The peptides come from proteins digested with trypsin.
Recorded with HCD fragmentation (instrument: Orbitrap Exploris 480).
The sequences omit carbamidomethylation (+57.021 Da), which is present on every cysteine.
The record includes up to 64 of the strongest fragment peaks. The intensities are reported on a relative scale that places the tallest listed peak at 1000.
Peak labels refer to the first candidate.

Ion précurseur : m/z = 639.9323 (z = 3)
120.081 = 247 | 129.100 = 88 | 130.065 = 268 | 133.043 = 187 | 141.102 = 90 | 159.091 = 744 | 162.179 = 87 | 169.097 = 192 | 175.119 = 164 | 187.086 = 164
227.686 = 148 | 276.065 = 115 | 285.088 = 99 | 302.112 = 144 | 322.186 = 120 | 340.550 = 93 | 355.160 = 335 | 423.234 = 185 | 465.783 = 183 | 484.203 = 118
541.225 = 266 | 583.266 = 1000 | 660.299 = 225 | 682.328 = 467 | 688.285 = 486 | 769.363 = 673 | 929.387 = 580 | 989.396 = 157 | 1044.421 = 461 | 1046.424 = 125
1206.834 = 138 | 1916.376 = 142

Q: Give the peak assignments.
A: 120.081 [Imm-F], 133.043 [Imm-C(cam)], 141.102 [a2], 159.091 [Imm-W], 169.097 [b2], 175.119 [y1], 276.065 [internal DC], 302.112 [internal WD], 322.186 [y2], 355.160 [b4], 423.234 [y3], 484.203 [b5], 541.225 [b6], 583.266 [y4], 660.299 [a7], 682.328 [y5], 688.285 [b7], 769.363 [y6], 929.387 [y7], 989.396 [b9], 1044.421 [y8]

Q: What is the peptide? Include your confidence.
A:
1. PAADEGFWDCSVCTFR: confident

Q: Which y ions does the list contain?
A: y1, y2, y3, y4, y5, y6, y7 and y8.